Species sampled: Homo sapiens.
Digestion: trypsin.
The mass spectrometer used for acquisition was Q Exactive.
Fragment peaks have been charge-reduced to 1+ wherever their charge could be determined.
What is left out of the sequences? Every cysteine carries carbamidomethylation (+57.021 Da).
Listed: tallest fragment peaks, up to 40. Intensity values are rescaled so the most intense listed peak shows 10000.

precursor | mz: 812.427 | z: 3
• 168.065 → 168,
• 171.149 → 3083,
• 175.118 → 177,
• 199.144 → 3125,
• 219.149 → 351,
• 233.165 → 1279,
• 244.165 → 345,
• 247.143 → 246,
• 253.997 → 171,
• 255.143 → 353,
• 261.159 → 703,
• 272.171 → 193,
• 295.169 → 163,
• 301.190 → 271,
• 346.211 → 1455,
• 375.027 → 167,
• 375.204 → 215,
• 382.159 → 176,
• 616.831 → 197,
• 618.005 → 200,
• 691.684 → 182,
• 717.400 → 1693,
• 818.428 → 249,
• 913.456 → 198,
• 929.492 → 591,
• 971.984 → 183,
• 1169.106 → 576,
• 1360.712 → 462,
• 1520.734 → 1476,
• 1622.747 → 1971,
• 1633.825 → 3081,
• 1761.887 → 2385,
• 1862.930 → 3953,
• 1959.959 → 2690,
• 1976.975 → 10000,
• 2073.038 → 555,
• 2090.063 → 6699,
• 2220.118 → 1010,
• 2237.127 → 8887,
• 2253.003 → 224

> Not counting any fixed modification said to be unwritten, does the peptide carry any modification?
No modification to report.

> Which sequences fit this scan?
VVFLNTQLCQFRPDAFGGLPR - near certain

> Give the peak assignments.
171.149 [a2], 175.118 [y1], 199.144 [b2], 219.149 [int(VF-CO)], 233.165 [int(FL-CO)], 247.143 [int(VF)], 255.143 [y2-NH3], 261.159 [int(FL)], 272.171 [y2], 346.211 [b3], 375.204 [int(FLN)], 616.831 [y11^2+], 717.400 [y7], 929.492 [y9], 1360.712 [y12], 1520.734 [y13], 1633.825 [y14], 1761.887 [y15], 1862.930 [y16], 1959.959 [y17-NH3], 1976.975 [y17], 2073.038 [y18-NH3], 2090.063 [y18], 2220.118 [y19-NH3], 2237.127 [y19]

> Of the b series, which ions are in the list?
b2 and b3.